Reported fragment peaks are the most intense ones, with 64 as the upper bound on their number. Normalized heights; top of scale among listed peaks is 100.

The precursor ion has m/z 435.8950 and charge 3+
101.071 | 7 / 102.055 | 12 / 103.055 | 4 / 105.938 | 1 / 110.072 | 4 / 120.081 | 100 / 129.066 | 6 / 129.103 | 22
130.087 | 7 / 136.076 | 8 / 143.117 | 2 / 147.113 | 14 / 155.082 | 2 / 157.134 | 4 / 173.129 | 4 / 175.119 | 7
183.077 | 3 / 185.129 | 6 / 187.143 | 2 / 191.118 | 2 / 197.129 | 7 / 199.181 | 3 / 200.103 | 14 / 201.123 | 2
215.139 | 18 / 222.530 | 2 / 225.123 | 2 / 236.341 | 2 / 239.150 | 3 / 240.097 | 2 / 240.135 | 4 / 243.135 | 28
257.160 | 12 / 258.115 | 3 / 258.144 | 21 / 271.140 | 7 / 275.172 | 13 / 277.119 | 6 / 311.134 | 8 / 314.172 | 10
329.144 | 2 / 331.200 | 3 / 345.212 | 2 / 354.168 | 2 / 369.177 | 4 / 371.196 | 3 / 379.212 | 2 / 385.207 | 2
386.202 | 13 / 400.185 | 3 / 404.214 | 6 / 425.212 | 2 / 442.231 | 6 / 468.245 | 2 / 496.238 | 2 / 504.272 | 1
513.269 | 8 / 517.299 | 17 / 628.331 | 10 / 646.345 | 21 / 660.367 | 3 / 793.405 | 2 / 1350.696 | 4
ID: LEAQAFELEQK (99%)
Mods: none
Monoisotopic mass: 1304.6612 Da
Mass error: +1.5 ppm
Backbone bonds with an ion: 9 of 10
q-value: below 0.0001
Protein's organism: Verticillium dahliae
Order not fixed by the main ion series: L1-E2
Annotation: y1 147.113, y2 275.172, y3 404.214, y4 517.299, y5 646.345, y6 793.405, b2 243.135, b3 314.172, b4 442.231, b5 513.269, y1-H2O 129.103, y1-NH3 130.087, y2-H2O 257.160, y2-NH3 258.144, y3-H2O 386.202, y5-H2O 628.331, b2-H2O 225.123, b5-NH3 496.238, a2 215.139, AQ internal 200.103, AQA internal 271.140, FE internal 277.119, EAQ-H2O internal 311.134, EAQ internal 329.144, LEQ internal 371.196, EAQA internal 400.185, imm(Q) 101.071, imm(E) 102.055, imm(F) 120.081

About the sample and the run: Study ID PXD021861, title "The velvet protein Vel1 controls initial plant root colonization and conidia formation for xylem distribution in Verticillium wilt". Sample origin: Verticillium dahliae JR2. Experimental condition: strain: JR2; material: mycelium; medium: potato dextrose medium; time: 72 h growth; extract: GFP-Trap affinity pull-down. For digestion, trypsin was used. Instrument of acquisition: Q Exactive HF. Fragment peaks have been charge-reduced to 1+ wherever their charge could be determined.